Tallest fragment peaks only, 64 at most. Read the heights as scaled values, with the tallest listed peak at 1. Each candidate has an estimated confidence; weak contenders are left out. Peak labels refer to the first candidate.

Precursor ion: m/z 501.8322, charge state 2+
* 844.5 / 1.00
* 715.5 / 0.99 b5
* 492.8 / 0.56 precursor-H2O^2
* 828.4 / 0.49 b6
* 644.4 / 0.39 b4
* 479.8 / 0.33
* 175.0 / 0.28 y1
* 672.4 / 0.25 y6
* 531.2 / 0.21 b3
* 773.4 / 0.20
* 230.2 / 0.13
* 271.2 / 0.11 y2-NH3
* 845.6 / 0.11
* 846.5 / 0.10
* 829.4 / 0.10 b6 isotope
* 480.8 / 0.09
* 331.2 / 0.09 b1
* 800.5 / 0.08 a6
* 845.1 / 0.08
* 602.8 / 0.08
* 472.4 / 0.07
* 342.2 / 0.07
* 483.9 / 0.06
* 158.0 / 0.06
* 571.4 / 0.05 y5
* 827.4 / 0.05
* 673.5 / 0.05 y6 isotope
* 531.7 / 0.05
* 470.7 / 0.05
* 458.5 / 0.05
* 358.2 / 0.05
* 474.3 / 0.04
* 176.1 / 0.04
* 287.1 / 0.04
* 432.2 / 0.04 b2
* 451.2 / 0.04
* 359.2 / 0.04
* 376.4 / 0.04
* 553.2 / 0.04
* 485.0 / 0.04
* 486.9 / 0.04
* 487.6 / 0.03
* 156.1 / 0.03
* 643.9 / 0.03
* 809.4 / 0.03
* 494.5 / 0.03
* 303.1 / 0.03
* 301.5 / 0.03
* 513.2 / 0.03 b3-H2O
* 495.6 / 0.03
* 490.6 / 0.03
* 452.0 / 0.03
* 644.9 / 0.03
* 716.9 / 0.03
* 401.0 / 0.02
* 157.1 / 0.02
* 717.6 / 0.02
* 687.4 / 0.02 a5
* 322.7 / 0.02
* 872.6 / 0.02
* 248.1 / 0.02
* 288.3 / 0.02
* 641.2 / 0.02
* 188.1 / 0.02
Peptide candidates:
1. (tmt)-TTVIALR | near certain
PTMs: a TMT 6/10/11-plex tag on the N-terminus | Theoretical neutral mass: 1001.6436 Da | Precursor mass error: +6.2 ppm | Intensity explained: 51% | Bonds covered: 6 of 6 | From protein: DNA-directed RNA polymerase subunit omega (rpoZ, P0A802) | Organism: Escherichia coli | Observed mass: 1001.650 Da

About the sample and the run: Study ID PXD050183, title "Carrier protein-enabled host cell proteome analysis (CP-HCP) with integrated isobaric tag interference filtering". Organism(s): Escherichia coli. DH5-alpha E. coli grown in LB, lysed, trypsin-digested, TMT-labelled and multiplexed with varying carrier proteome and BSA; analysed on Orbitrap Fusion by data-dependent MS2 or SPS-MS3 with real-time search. The sample: strain: DH5-alpha; material: cell lysate digest; medium: LB broth. enzyme=trypsin. The peptide ions were fragmented by CID; the mass spectrometer was Orbitrap Fusion. MS2 resolution: low (0.5 m/z tolerance).